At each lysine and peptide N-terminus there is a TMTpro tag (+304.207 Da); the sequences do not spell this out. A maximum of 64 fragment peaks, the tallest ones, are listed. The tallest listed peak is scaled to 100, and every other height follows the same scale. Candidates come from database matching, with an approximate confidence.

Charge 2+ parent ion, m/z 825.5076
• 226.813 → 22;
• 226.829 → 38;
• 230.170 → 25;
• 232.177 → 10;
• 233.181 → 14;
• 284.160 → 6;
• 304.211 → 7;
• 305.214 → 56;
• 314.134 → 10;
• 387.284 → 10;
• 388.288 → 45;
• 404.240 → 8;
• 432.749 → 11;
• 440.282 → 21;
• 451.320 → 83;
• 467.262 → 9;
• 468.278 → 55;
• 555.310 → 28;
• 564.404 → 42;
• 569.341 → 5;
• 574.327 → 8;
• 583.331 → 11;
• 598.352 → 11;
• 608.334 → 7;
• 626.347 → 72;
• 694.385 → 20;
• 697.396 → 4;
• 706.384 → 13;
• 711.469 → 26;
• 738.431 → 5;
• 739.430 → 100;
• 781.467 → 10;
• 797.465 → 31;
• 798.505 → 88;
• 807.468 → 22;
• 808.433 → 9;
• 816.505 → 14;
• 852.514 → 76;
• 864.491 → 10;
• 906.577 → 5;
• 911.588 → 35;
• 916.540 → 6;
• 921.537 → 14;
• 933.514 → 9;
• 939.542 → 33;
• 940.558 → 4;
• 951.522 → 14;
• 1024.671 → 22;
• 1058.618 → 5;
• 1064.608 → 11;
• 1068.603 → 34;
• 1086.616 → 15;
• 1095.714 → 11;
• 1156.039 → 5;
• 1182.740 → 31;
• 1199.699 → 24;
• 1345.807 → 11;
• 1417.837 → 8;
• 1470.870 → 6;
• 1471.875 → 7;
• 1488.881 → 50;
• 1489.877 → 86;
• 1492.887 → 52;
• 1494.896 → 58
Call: YSALISFLK (almost certain, 99%)
Formula: C67[13C]14H130N12[15N]4O19 | Theoretical neutral mass: 1649.0049 Da | Mass error: -2.6 ppm | Intensity explained: 57% | Bonds covered: 8 of 8 | Neutral mass: 1649.001 Da | Order not shown by the fragments: none
Ions assigned: 305.214 is tag ion | 440.282 is a1 | 451.320 is y1 | 468.278 is b1 | 555.310 is b2 | 564.404 is y2 | 598.352 is a3 | 608.334 is b3-H2O | 626.347 is b3 | 711.469 is y3 | 739.430 is b4 | 798.505 is y4 | 816.505 is precursor-H2O²⁺ | 852.514 is b5 | 911.588 is y5 | 921.537 is b6-H2O | 939.542 is b6 | 1024.671 is y6 | 1058.618 is a7 | 1068.603 is b7-H2O | 1086.616 is b7 | 1095.714 is y7 | 1182.740 is y8 | 1199.699 is b8

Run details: Organism: Bdellovibrio bacteriovorus HD100. Recorded for this sample: strain: HD100 and K-12 MG1655; material: cell pellet; genotype: wild type; medium: Ca/HEPES buffer. Proteins were cut into peptides with trypsin. Note that the instrument was Orbitrap Fusion Lumos.